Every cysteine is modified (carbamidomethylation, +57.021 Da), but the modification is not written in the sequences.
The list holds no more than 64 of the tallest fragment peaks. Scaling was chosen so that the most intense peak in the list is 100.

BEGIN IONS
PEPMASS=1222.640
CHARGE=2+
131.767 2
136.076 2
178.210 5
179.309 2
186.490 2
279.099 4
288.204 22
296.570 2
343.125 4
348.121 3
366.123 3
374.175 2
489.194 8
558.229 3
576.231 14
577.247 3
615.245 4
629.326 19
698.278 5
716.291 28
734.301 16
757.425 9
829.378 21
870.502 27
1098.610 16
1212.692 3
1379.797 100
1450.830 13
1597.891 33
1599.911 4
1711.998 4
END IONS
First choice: [Gln->pyro-Glu]-QVYDSGTIFAPAILDIKPEDLR - near certain
Modified residues: cyclisation to pyroglutamate on the N-terminus
Chemical formula: C112H174N26O35
Calculated monoisotopic mass: 2443.2635 Da
Explained intensity: 89%
Order not fixed by the main ion series: Q1-Y3, G6-T7, P11-I13, L14-D15, P18-D20, L21-R22
Interpreted peaks: imm(Y) 136.076, internal YD 279.099, y2 288.204, b3 374.175, b4 489.194, b5-18 558.229, b5 576.231, b6-18 615.245, y5 629.326, b7-18 716.291, b7 734.301, y6 757.425, b8-18 829.378, y7 870.502, y9 1098.610, y12 1379.797, y13 1450.830, y14 1597.891

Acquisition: Species in the dataset: Spodoptera frugiperda and Trichoplusia ni. Sample conditions: strain: High Five; material: cells; extract: tryptic peptides, high pH reversed-phase prefractionated; method: MaxQuant Andromeda peak list, HCD FTMS. Protease for the digest: trypsin. Where isotope peaks gave a fragment's charge, it was converted to its singly charged m/z.